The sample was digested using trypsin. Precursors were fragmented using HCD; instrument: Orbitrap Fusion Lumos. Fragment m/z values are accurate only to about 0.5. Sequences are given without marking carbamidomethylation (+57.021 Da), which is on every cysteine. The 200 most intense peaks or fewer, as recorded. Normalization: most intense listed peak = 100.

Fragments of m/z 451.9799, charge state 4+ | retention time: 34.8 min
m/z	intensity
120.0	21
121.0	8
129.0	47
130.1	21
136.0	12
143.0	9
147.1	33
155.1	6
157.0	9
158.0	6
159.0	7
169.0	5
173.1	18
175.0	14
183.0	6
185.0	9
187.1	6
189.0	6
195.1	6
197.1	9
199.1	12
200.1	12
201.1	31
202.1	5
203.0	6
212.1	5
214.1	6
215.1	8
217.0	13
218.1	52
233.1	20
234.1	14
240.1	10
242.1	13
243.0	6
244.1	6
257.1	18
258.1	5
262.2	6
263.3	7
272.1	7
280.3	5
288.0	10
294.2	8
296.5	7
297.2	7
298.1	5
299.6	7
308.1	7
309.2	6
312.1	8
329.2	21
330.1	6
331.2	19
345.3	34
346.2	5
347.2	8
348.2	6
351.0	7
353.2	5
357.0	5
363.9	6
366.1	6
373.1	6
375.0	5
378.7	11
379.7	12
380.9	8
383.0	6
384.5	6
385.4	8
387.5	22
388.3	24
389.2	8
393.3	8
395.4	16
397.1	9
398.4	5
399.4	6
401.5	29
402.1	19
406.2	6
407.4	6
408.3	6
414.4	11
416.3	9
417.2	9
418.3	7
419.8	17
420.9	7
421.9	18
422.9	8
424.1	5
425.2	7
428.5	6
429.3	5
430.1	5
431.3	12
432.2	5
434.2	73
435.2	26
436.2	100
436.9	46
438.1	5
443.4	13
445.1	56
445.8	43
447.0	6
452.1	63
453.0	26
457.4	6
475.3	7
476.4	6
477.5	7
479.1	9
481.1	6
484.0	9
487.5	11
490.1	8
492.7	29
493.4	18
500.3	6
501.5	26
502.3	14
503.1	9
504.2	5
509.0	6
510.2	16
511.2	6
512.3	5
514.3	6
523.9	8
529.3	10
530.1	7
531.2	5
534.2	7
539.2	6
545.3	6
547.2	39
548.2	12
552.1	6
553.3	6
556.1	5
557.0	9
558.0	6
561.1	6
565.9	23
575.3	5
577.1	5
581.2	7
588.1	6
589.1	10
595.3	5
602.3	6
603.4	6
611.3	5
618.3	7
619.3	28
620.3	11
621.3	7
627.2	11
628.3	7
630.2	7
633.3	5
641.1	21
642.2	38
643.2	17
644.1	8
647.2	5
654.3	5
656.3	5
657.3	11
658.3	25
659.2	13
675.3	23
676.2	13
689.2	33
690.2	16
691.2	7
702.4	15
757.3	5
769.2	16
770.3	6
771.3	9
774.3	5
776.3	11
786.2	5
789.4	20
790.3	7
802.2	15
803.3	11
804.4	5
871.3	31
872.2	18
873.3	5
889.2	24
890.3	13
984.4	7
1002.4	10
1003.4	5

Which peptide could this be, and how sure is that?
GGGHGHGEISLQQISEAK
Chance of being right: 99%

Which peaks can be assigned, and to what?
  147.1 y1
  218.1 y2
  347.2 y3
  434.2 y4
  547.2 y5
  675.3 y6
  366.1 b5
  689.2 b8
  345.3 b8^2+
  445.1 b10^2+
  1002.4 b11
  565.9 b12^2+
  129.0 y1-18
  201.1 y2-17
  529.3 y5-18
  657.3 y6-18
  658.3 y6-17
  871.3 b10-18
  436.2 b10-18^2+
  402.1 b9^2+ or y7^2+
  435.2 y4 13C
  548.2 y5 13C
  659.2 y6-17 13C
  690.2 b8 13C
  872.2 b10-18 13C

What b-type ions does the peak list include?
b5, b8, b10, b11 and b12.

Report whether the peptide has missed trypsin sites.
No.

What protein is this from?
Uncharacterized protein (A0A913WWE5), residues 40 to 57.

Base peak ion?
m/z 436.2 corresponds to b10-18^2+, i.e. the first 10 residues (GGGHGHGEIS), charge 2+ after loss of water.